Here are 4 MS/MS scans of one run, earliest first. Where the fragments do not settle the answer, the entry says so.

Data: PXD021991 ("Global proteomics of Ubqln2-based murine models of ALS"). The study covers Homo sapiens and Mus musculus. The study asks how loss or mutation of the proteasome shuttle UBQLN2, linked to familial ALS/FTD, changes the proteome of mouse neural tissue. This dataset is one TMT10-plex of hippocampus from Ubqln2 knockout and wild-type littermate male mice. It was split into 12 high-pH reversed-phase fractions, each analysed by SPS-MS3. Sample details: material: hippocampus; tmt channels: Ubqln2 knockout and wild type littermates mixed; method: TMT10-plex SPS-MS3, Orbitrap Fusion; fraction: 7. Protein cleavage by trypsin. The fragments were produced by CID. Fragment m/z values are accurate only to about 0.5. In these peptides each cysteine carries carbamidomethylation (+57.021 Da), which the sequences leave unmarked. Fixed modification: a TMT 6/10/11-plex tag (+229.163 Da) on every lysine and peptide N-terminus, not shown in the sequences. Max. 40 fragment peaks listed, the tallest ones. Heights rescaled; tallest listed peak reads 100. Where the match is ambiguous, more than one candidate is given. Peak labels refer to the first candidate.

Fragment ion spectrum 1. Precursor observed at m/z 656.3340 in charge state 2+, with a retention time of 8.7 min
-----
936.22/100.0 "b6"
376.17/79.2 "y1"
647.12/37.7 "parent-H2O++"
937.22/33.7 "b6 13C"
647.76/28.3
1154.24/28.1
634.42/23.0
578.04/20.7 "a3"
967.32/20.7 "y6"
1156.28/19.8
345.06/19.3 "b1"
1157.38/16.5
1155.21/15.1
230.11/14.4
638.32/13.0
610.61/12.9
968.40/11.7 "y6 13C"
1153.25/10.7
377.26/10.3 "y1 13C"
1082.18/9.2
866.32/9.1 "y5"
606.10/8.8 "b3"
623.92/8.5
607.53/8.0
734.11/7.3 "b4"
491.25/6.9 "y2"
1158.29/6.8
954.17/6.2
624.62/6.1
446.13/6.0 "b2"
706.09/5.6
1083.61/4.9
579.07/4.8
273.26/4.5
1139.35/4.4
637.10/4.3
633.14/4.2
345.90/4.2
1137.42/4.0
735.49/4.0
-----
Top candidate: DTCQSDK (good)
Backbone bonds with an ion: 6 of 6 | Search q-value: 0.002 | Protein: Serine/threonine-protein kinase LMTK2 (Lmtk2, Q3TYD6) | Location: 662-668 | Taxon: Mus musculus

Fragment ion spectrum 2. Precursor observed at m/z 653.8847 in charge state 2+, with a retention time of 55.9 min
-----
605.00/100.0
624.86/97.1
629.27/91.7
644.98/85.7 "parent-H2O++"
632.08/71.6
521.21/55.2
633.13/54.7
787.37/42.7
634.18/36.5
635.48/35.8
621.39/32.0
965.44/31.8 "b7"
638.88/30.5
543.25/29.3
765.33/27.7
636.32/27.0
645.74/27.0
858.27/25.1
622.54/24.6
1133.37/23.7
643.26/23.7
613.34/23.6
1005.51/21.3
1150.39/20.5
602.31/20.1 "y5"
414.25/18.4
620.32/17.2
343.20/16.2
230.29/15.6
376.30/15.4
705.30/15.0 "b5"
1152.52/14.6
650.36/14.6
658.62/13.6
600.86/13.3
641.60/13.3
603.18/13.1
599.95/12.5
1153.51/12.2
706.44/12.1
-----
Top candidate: AGEFALFLPL (speculative)

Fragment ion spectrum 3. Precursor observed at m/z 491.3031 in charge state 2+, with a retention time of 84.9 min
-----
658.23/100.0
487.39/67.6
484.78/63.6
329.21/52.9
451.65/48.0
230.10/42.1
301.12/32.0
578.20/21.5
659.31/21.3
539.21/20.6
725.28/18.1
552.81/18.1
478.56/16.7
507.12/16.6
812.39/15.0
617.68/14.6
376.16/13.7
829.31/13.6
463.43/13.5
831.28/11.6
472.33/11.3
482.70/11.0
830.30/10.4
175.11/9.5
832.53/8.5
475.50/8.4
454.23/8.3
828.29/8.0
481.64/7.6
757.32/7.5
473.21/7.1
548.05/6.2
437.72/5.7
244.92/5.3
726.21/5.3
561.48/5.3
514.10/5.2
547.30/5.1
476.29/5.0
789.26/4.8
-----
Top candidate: none found

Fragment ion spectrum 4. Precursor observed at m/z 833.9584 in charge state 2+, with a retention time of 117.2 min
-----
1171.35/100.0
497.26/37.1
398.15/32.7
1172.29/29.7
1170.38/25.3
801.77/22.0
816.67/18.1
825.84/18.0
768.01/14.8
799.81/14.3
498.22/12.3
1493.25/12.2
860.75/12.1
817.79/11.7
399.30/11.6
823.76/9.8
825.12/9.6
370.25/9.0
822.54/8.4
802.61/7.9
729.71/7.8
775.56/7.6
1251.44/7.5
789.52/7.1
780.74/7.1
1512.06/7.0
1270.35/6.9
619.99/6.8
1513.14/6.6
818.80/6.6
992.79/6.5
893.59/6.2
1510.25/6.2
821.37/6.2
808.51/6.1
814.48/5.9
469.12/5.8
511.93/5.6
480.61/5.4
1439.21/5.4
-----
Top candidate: unknown